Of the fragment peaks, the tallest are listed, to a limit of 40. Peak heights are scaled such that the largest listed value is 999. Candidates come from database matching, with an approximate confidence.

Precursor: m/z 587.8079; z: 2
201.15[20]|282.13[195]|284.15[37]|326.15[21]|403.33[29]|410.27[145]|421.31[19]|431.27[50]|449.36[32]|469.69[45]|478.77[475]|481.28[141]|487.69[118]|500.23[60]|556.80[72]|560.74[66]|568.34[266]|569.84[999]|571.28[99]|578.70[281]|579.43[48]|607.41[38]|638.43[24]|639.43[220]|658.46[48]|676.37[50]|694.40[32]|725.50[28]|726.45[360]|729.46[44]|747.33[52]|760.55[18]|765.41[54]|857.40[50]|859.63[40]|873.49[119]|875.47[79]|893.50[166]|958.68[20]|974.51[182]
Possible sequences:
1. VTTFSASAQPR[+10.0083]	99%
Mods: a heavy SILAC label on R11
Molecular formula: C44[13C]6H81N11[15N]4O17
Explained intensity: 65%
Bonds covered: 8 of 10
Observed mass: 1173.601 Da
What each peak is:
- y2, 282.13
- y3, 410.27
- y4, 481.28
- y5, 568.34
- y6, 639.43
- y7, 726.45
- y8, 873.49
- y9, 974.51
- y9^2, 487.69
- b2, 201.15
- b4, 449.36
- b6, 607.41
- b7, 694.40
- b8, 765.41
- b9, 893.50
- y9-18^2, 478.77
- b3-18, 284.15
- b4-18, 431.27
- b7-18, 676.37
- b8-18, 747.33
- b9-18, 875.47
- a4, 421.31
- prec-18^2, 578.70

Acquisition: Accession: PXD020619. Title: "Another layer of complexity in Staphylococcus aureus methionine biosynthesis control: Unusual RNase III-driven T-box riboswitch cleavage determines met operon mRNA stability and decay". The sample was taken from Staphylococcus aureus subsp. aureus str. Newman. Digestion enzyme: trypsin. MS2 resolution: low (0.5 m/z tolerance).